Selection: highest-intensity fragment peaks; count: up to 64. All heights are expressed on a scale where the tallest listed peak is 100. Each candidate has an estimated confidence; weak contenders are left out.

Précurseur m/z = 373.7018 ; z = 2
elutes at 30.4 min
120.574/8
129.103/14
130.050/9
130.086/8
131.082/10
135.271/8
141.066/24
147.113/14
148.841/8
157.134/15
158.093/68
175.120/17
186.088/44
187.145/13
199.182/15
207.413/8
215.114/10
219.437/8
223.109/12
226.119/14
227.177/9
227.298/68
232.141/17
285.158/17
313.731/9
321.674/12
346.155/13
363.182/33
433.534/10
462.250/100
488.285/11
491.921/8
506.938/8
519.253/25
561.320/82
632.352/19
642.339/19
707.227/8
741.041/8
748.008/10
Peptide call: NAVVMGR
Probability correct: 99%
Lower-ranked matches: none
PTMs: none
Calculated monoisotopic mass: 745.3905 Da
Intensity explained: 52%
Cleavages seen: 6 of 6
Observed mass: 745.389 Da
Fragment annotation:
a2	158.09
y1	175.12
b2	186.09
y2-NH3	215.11
y2	232.14
b3	285.16
y3-NH3	346.16
y3	363.18
y4	462.25
y5	561.32
y6	632.35

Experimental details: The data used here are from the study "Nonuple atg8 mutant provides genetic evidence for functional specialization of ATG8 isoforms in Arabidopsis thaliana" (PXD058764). The biological source of the sample is Arabidopsis thaliana. Conditions of this sample: strain: Col-0; material: seedlings, 7-day-old; extract: streptavidin pull-down of biotinylated proteins, on-bead trypsin digest. The digesting enzyme was trypsin. Acquired on Orbitrap Exploris 480 with HCD.